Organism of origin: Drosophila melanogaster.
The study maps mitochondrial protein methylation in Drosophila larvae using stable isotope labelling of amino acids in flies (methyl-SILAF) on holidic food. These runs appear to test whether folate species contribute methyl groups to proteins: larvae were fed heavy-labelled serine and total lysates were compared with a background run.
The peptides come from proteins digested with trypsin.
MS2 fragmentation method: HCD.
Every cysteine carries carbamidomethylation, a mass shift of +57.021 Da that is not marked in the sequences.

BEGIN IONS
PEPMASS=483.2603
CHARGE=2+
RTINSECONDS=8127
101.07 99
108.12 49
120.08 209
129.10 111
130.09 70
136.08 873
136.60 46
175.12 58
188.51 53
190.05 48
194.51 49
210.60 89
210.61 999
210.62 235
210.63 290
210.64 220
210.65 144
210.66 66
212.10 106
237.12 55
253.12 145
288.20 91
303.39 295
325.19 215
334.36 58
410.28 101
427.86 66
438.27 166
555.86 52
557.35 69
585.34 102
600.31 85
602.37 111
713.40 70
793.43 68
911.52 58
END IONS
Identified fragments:
- Q immonium, 101.07
- F immonium, 120.08
- Y immonium, 136.08
- y2, 253.12
- b3, 325.19
- a4, 410.28
- b4, 438.27
- a5, 557.35
- b5, 585.34
- int(PNIFQ), 600.31
- b6, 713.40
Best candidate: LPNIFQYA
Chance of being right: 95%
Formula: C47H68N10O12; Mass error: +4.4 ppm; From protein: LD43650p (Mtch, Q9V3Y4); Residues: 64-71; Precursor neutral mass: 964.506 Da; Peptide ends: one end was not made by the enzyme; Order taken from the database: L1-N3, Y7-A8